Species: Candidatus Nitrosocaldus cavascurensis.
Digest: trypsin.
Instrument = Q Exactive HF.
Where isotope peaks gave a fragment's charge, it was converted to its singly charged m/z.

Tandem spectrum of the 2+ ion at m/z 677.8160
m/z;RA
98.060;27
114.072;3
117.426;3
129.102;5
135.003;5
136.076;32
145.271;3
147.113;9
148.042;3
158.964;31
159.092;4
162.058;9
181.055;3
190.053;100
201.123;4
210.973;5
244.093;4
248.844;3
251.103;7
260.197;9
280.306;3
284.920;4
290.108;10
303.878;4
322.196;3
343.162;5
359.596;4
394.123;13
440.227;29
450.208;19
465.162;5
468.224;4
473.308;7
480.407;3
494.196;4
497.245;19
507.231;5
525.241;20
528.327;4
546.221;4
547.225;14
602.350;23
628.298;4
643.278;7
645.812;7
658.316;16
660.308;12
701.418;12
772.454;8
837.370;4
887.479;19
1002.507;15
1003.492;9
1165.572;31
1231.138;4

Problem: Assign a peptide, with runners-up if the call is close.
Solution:
  [Acetyl]-M[Oxidation]YDDAVENVLK: 99%

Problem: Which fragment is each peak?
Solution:
y1-H2O+	129.102
Y immonium	136.076
y1+	147.113
a1+	162.058
b1+	190.053
int EN	244.093
y2+	260.197
int VEN	343.162
int YDD	394.123
int YDDA	465.162
y4+	473.308
y5+	602.350
precursor-CH4SO++	645.812
y6+	701.418
y7+	772.454
y8+	887.479
y9+	1002.507
y10+	1165.572

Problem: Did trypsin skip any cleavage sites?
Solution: There are none.

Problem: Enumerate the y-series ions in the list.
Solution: y1, y2, y4, y5, y6, y7, y8, y9 and y10.